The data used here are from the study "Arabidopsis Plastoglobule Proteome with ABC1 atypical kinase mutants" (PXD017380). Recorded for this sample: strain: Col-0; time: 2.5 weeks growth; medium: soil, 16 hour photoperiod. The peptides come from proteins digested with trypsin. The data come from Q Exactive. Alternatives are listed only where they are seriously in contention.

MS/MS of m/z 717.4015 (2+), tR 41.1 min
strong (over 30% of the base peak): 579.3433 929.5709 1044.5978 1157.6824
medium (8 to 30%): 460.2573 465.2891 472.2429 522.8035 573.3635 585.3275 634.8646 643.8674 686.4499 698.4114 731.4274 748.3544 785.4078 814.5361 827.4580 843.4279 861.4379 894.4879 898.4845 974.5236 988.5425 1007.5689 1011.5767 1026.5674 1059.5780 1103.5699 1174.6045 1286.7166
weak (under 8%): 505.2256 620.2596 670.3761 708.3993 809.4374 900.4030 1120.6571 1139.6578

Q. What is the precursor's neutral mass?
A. 1432.788 Da, calculated as (m/z − 1.00728) × 2.

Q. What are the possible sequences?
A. FELDDKILEALK
Assignment confidence: secure, 99%

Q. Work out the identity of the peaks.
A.
* 465.2891 = y8++
* 472.2429 = int. LDDK
* 522.8035 = y9++
* 573.3635 = y5
* 579.3433 = y10++
* 620.2596 = b5
* 634.8646 = y11-H2O++
* 643.8674 = y11++
* 686.4499 = y6
* 708.3993 = precursor-H2O++
* 748.3544 = b6
* 814.5361 = y7
* 843.4279 = b7-H2O
* 861.4379 = b7
* 929.5709 = y8
* 974.5236 = b8
* 1044.5978 = y9
* 1103.5699 = b9
* 1157.6824 = y10
* 1174.6045 = b10
* 1286.7166 = y11